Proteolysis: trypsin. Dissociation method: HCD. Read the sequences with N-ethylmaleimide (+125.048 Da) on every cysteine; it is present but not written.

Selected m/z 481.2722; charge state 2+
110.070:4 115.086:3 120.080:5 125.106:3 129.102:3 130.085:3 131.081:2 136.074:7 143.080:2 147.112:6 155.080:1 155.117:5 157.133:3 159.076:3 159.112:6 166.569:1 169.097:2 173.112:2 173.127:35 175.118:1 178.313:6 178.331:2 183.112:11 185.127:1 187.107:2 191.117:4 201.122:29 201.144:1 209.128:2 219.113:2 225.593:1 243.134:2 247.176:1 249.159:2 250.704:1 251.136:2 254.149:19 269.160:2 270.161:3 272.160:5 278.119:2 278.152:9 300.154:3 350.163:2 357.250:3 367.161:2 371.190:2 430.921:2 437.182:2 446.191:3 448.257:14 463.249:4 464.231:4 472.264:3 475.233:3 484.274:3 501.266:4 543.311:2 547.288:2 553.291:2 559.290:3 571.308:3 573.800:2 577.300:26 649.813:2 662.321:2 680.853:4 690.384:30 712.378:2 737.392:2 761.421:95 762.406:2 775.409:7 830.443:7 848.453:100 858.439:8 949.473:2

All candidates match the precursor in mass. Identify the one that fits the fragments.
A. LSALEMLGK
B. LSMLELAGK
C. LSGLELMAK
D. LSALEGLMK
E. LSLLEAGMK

D, peptide LSALEGLMK.

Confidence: 99%
Fragment assignments:
y1: 147.112
y2: 278.152
y4: 448.257
y5: 577.300
y6: 690.384
y7: 761.421
y8: 848.453
b2: 201.122
b3: 272.160
b6: 571.308
y1-H2O: 129.102
y1-NH3: 130.085
y5-H2O: 559.290
y8-H2O: 830.443
b2-H2O: 183.112
b3-H2O: 254.149
b6-H2O: 553.291
a2: 173.127
a6: 543.311
prec-H2O(2+): 472.264
int(SA-CO): 131.081
int(AL-CO): 157.133
int(SA): 159.076
int(AL): 185.127
int(LE): 243.134
int(LEG): 300.154
int(ALEG): 371.190